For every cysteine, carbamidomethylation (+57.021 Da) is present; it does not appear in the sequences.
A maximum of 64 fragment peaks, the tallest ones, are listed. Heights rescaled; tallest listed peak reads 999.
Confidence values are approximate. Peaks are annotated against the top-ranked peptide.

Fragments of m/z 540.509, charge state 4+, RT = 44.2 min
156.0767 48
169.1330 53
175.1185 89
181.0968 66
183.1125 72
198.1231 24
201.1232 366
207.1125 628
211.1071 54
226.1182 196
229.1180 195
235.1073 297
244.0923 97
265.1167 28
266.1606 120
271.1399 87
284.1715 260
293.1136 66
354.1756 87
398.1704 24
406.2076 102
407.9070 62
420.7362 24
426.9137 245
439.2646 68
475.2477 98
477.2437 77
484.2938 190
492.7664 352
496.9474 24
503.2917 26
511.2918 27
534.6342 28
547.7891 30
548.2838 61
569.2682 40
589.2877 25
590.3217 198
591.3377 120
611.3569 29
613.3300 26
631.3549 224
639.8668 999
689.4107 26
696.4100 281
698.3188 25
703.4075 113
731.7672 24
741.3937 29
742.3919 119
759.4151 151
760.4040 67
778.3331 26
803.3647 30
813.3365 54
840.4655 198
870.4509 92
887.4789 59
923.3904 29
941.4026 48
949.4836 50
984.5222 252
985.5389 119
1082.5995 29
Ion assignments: 284.17 (y2); 631.35 (y5); 759.42 (y6); 887.48 (y7); 984.52 (y8); 492.77 (y8++); 235.11 (b2); 398.17 (b3); 803.36 (b5); 266.16 (y2-H2O); 742.39 (y6-NH3); 870.45 (y7-NH3); 547.79 (y9-H2O++); 548.28 (y9-NH3++); 207.11 (a2); 354.18 (internal-QPQ); 477.24 (internal-AYK[GG]); 569.27 (internal-YK[GG]Y)
Putative peptide: YAYK[GG]YEDQPQQFSIHK
Reliability: 0.99
Formula: C99H139N25O30; Explained intensity: 37%; Source protein: Stabilin-1 (Stab1, Q8R4Y4); Organism: Mus musculus

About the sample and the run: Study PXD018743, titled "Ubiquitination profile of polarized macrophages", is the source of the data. Source species: Mus musculus. Experimental condition: material: macrophages; treatment: lipopolysaccharide; extract: K-ε-GG ubiquitin remnant peptide enrichment. Digested with trypsin. Instrument: Q Exactive; fragmentation: HCD.